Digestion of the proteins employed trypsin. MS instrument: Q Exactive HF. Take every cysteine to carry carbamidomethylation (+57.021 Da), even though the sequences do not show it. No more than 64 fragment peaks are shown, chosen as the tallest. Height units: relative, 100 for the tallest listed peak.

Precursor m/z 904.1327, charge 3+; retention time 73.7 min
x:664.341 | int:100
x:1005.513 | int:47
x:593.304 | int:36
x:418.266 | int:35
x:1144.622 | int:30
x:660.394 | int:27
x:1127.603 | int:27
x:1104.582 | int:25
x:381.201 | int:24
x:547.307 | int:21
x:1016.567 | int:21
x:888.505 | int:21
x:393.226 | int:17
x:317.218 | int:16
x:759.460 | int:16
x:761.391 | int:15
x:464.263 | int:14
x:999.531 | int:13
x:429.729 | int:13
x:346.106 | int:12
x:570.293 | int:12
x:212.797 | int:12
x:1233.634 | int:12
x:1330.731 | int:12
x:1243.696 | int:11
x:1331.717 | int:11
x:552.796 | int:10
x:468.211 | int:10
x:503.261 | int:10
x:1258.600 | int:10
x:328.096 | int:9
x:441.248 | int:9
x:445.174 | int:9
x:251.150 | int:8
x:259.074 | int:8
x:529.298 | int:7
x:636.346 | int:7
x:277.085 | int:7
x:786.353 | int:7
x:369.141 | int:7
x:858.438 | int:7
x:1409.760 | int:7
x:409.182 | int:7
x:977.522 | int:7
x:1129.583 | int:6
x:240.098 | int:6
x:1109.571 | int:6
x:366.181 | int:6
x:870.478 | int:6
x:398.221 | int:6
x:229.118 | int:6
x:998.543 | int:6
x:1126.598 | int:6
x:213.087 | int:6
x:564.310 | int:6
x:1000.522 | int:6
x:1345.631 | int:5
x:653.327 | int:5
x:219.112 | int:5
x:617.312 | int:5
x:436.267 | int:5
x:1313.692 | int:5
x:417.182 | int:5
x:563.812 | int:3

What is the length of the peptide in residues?
Length: 25 residues.

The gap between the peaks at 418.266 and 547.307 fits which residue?
The residue mass of glutamate (E) is 129.043, which matches the gap of 129.041.

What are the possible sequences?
{"AAIHAEAPPFVEM(ox)SVQQEVLETGIK": "almost certain, 99%"}

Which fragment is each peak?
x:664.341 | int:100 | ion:b7
x:1005.513 | int:47 | ion:b10
x:593.304 | int:36 | ion:b6
x:418.266 | int:35 | ion:y4
x:1144.622 | int:30 | ion:y10
x:660.394 | int:27 | ion:y6
x:1127.603 | int:27 | ion:y10-NH3
x:1104.582 | int:25 | ion:b11
x:381.201 | int:24 | ion:b8 2+
x:547.307 | int:21 | ion:y5
x:1016.567 | int:21 | ion:y9
x:888.505 | int:21 | ion:y8
x:393.226 | int:17 | ion:b4
x:317.218 | int:16 | ion:y3
x:759.460 | int:16 | ion:y7
x:761.391 | int:15 | ion:b8
x:464.263 | int:14 | ion:b5
x:999.531 | int:13 | ion:y9-NH3
x:429.729 | int:13 | ion:b9 2+
x:346.106 | int:12 | ion:unknown
x:570.293 | int:12 | ion:int. PPFVE
x:212.797 | int:12 | ion:unknown
x:1233.634 | int:12 | ion:b12
x:1330.731 | int:12 | ion:y12
x:1243.696 | int:11 | ion:y11
x:1331.717 | int:11 | ion:unknown
x:552.796 | int:10 | ion:b11 2+
x:468.211 | int:10 | ion:unknown
x:503.261 | int:10 | ion:b10 2+
x:1258.600 | int:10 | ion:unknown
x:328.096 | int:9 | ion:unknown
x:441.248 | int:9 | ion:int. PPFV
x:445.174 | int:9 | ion:unknown
x:251.150 | int:8 | ion:int. IH
x:259.074 | int:8 | ion:int. EM(ox)-H2O
x:529.298 | int:7 | ion:y5-H2O
x:636.346 | int:7 | ion:a7
x:277.085 | int:7 | ion:int. EM(ox)
x:786.353 | int:7 | ion:unknown
x:369.141 | int:7 | ion:unknown
x:858.438 | int:7 | ion:b9
x:1409.760 | int:7 | ion:unknown
x:409.182 | int:7 | ion:int. HAEA
x:977.522 | int:7 | ion:a10
x:1129.583 | int:6 | ion:unknown
x:240.098 | int:6 | ion:unknown
x:1109.571 | int:6 | ion:unknown
x:366.181 | int:6 | ion:unknown
x:870.478 | int:6 | ion:unknown
x:398.221 | int:6 | ion:unknown
x:229.118 | int:6 | ion:int. VE
x:998.543 | int:6 | ion:y9-H2O
x:1126.598 | int:6 | ion:y10-H2O
x:213.087 | int:6 | ion:unknown
x:564.310 | int:6 | ion:unknown
x:1000.522 | int:6 | ion:unknown
x:1345.631 | int:5 | ion:unknown
x:653.327 | int:5 | ion:unknown
x:219.112 | int:5 | ion:unknown
x:617.312 | int:5 | ion:b12 2+
x:436.267 | int:5 | ion:a5
x:1313.692 | int:5 | ion:y12-NH3
x:417.182 | int:5 | ion:unknown
x:563.812 | int:3 | ion:y10-H2O 2+

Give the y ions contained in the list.
y3, y4, y5, y6, y7, y8, y9, y10, y11 and y12.